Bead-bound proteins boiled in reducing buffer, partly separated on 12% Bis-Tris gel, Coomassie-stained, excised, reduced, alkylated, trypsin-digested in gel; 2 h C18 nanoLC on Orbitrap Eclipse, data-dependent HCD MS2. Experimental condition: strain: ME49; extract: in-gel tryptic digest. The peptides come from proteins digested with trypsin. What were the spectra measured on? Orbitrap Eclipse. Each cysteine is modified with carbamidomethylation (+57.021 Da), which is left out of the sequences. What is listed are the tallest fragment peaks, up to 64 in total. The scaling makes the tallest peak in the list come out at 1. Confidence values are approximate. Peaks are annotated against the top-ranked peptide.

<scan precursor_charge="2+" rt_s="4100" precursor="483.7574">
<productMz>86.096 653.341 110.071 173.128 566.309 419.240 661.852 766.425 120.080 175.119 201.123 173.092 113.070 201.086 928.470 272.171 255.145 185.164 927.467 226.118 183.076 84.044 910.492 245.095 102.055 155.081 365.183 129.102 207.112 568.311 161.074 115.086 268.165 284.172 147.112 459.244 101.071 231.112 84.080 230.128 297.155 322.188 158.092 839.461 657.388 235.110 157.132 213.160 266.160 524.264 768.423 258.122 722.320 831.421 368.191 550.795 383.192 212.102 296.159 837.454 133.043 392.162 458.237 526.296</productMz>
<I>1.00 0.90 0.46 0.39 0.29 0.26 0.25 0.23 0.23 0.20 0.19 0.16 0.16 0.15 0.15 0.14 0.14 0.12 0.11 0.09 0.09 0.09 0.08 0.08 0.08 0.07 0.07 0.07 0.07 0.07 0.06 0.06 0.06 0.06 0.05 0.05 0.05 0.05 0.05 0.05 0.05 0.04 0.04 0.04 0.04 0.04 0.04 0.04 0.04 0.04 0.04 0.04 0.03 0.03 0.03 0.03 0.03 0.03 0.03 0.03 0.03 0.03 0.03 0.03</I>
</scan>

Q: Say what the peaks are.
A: 84.044 [imm. E-H2O], 86.096 [imm. L/I], 102.055 [a1], 120.080 [imm. F], 158.092 [y1-NH3], 173.092 [a2], 173.128 [internal-IS-CO], 175.119 [y1], 183.076 [b2-H2O], 201.086 [b2], 201.123 [internal-IS], 255.145 [y2-NH3], 272.171 [y2], 296.159 [b3-H2O], 383.192 [b4-H2O], 419.240 [y3], 566.309 [y4], 653.341 [y5], 766.425 [y6], 837.454 [y7]

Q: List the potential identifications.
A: EAISFFPR
P(correct): 0.99

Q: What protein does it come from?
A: PLU-1 family protein (TGME49_253750, S8F7G4), residues 5435 to 5442.

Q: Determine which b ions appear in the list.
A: b2.

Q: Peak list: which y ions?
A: y1, y2, y3, y4, y5, y6 and y7.